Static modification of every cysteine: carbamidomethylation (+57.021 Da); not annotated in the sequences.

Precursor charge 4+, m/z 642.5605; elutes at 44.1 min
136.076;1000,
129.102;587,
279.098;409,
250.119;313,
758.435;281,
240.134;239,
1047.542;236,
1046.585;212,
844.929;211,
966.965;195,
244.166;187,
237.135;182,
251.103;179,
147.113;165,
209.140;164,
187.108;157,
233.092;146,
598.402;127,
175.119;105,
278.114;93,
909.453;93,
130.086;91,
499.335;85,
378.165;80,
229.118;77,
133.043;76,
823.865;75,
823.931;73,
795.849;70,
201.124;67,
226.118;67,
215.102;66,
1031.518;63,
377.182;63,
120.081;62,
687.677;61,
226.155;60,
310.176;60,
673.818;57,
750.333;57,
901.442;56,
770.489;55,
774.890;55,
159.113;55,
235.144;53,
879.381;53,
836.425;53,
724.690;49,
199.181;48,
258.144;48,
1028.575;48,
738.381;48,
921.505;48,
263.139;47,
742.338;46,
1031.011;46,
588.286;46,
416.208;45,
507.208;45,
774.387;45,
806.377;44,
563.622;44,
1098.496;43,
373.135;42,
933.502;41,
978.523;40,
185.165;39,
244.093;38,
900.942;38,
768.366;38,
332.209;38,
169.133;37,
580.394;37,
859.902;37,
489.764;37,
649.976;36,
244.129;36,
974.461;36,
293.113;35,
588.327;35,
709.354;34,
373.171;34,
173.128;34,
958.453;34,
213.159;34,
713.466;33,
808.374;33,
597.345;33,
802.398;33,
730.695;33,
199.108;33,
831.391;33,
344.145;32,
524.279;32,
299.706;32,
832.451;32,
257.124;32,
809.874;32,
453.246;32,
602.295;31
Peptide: YDVEKDEPVRDENGYCVRVPK
Probability correct: 0.99
Elemental formula: C110H171N31O38S; Cleavages seen: 15 of 20; Species: Homo sapiens; Measured neutral mass: 2566.213 Da
Interpreted peaks: 136.076 Imm-Y, 129.102 y1-H2O, 279.098 b2, 758.435 y6, 240.134 int(EK-H2O), 844.929 y14^2, 966.965 y16^2, 244.166 y2, 251.103 a2, 147.113 y1, 187.108 int(DV-CO), 598.402 y5, 909.453 y15^2, 130.086 y1-NH3, 499.335 y4, 378.165 b3, 229.118 int(VE), 133.043 Imm-C(cam), 823.865 b14^2, 201.124 int(VE-CO), 215.102 int(DV), 1031.518 y17^2 M+1, 687.677 y17^3, 226.155 y2-H2O, 673.818 b11^2, 750.333 b6, 901.442 y15-NH3^2 M+1, 879.381 b7, 836.425 y14-NH3^2, 258.144 int(EK), 921.505 y7, 742.338 b18^3, 1031.011 y17^2, 416.208 int(CVR), 507.208 b4, 563.622 y14^3, 978.523 y8, 244.093 int(EN), 900.942 y15-NH3^2, 489.764 y8^2, 244.129 int(KD), 373.171 int(EKD), 958.453 y16-NH3^2, 730.695 y18^3, 344.145 int(DVE), 299.706 y5^2, 602.295 y10-H2O^2

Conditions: Derived from Homo sapiens. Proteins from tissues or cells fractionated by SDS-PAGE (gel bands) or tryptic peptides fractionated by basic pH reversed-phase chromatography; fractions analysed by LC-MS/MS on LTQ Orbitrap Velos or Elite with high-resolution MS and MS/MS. The digest was prepared with trypsin. The peptide ions were fragmented by HCD.